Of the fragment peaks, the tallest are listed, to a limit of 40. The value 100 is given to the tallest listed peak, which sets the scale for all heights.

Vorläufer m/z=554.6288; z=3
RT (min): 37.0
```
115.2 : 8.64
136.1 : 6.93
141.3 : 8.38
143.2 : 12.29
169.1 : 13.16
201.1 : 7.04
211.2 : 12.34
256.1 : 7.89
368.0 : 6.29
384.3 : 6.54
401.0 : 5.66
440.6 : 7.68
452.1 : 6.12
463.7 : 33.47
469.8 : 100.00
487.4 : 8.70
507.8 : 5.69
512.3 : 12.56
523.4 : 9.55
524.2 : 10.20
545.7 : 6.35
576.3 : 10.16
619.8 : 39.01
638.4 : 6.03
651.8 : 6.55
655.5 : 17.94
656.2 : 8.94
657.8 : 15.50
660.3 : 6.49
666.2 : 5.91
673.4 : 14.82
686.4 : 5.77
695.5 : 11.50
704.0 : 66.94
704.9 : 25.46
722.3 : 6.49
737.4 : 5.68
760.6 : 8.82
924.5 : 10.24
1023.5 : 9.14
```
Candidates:
- AALPASGAVNHADQLAR, secure, 99%
Modifications: none
Elemental formula: C70H116N24O23
Theoretical neutral mass: 1660.8645 Da
Precursor error: +0.0 ppm
Neutral mass: 1660.865 Da
Peak identities:
487.4 y4
673.4 y6
924.5 y8
1023.5 y9
512.3 y9++
576.3 y11++
619.8 y12++
655.5 y13++
704.0 y14++
469.8 y14+++
760.6 y15++
143.2 b2
256.1 b3
463.7 y14-H2O+++
115.2 a2

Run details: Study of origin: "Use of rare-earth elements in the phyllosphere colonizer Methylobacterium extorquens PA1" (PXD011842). Sample: Methylorubrum extorquens PA1. Sample details: strain: PA1; material: bacterial cells. The digest was prepared with trypsin. Tandem mass spectra were obtained on Orbitrap Fusion by means of HCD fragmentation. Expect fragment mass errors of up to 0.5 m/z.